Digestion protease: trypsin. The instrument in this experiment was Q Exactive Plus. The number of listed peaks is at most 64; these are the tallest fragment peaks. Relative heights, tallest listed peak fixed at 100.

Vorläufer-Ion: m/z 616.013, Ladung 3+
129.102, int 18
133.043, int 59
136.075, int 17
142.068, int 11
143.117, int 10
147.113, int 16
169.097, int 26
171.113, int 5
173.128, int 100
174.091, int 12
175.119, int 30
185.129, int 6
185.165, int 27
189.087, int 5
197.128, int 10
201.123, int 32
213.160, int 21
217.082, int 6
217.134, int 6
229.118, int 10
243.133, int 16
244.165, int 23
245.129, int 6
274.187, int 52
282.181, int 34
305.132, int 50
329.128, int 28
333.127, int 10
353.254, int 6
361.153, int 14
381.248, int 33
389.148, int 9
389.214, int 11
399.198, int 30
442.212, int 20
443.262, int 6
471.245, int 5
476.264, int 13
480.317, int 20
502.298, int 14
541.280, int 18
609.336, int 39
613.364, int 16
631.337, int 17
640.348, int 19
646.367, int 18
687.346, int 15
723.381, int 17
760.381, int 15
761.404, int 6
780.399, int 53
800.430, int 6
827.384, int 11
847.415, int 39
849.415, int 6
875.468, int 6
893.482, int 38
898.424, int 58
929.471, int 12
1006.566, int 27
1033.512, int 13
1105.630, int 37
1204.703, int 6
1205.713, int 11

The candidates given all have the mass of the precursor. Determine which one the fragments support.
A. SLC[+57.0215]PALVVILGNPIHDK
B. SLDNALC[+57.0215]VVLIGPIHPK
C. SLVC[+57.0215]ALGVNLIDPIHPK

Choice A, SLC[+57.0215]PALVVILGNPIHDK. The b and y ions that match come to 11 for A, 3 for B and 4 for C.

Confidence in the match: very strong
Interpreted peaks: y1+ +K 147.113; y3+ +HD 399.198; y5+ +PI 609.336; y6+ +N 723.381; y7+ +G 780.399; y8+ +L 893.482; y9+ +I 1006.566; y10+ +V 1105.630; y11+ +V 1204.703; b2+ +SL 201.123; b3+ +C[+57.0215] 361.153; y1-H2O+ 129.102; y8-H2O+ 875.468; a2+ 173.128; int PAL 282.181; int C[+57.0215]PA 329.128; int PALV 381.248; int LC[+57.0215]PA 442.212; int PALVV 480.317; imm C(cam) 133.043
Likely interfering peptide: VLMEQLTSVSEELDVR, charge 3, m/z 616.65; its peaks: y1+ 175.119; b2+ 213.160; y2+ 274.187; y3+ 389.214; y4+ 502.298; y5+ 631.337; y6+ 760.381; y7+ 847.415; y9+ 1033.512